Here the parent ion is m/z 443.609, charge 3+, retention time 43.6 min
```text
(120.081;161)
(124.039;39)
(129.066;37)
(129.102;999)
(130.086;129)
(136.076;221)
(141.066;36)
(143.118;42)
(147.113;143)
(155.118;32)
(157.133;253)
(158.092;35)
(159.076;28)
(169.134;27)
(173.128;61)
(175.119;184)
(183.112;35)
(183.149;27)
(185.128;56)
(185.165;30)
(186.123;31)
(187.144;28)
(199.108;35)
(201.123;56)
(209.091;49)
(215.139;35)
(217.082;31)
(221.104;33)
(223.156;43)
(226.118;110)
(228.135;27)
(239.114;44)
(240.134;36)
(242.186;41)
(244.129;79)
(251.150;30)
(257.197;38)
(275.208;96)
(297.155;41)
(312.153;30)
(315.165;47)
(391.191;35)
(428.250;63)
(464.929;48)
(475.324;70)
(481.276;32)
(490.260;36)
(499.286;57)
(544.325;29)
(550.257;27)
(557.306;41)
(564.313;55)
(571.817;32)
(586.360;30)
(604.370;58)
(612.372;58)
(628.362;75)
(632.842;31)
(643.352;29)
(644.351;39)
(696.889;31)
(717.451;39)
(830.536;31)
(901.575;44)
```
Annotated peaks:
y1 147.113
y2 275.208
y4 475.324
y5 604.370
y6 717.451
y7 830.536
y8 901.575
b2 185.128
b4 428.250
b5 499.286
b6 612.372
y1-H2O 129.102
y1-NH3 130.086
y2-H2O 257.197
y5-H2O 586.360
b5-H2O 481.276
a2 157.133
internal-DKA 315.165
Candidate peptides:
1. AIDKALLESIKK (prob. 99%)
Modified residues: none
Molecular formula: C60H109N15O18
Bond coverage: 8 of 11
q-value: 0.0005

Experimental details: Peptides were produced with trypsin as the protease. The instrument in this experiment was Q Exactive; ions were fragmented by HCD.